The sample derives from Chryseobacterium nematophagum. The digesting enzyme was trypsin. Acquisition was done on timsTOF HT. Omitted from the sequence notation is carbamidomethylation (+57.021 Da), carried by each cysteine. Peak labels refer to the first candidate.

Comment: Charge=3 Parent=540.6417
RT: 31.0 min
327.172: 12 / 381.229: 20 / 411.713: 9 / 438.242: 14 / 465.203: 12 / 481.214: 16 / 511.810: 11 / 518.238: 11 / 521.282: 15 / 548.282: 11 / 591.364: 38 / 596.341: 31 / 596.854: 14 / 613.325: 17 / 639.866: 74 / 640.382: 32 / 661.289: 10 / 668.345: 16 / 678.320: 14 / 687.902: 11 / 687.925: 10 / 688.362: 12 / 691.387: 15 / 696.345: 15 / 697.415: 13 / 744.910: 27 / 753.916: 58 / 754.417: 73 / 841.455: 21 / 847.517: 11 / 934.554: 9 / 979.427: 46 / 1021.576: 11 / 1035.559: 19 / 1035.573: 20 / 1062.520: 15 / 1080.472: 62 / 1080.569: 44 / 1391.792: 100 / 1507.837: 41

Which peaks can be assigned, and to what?
381.229 (y_3 +HPK) | 591.364 (y_5 +PL) | 847.517 (y_7 +KQ) | 934.554 (y_8 +S) | 1021.576 (y_9 +S) | 596.341 (y_11^2 +GL) | 639.866 (y_12^2 +S) | 1391.792 (y_13 +I) | 753.916 (y_14^2 +D) | 687.902 (y_13-17^2) | 744.910 (y_14-18^2) | 754.417 (y_14^2 iso1)

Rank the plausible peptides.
{"IDISGLSSKQPLHPK": "99%"}

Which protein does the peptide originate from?
RHS repeat protein (D1631_08405, A0A3M7TEC9), residues 203 to 217 (not unique: other genes encoding it, 1).

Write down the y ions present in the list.
y3, y5, y7, y8, y9, y11, y12, y13 and y14.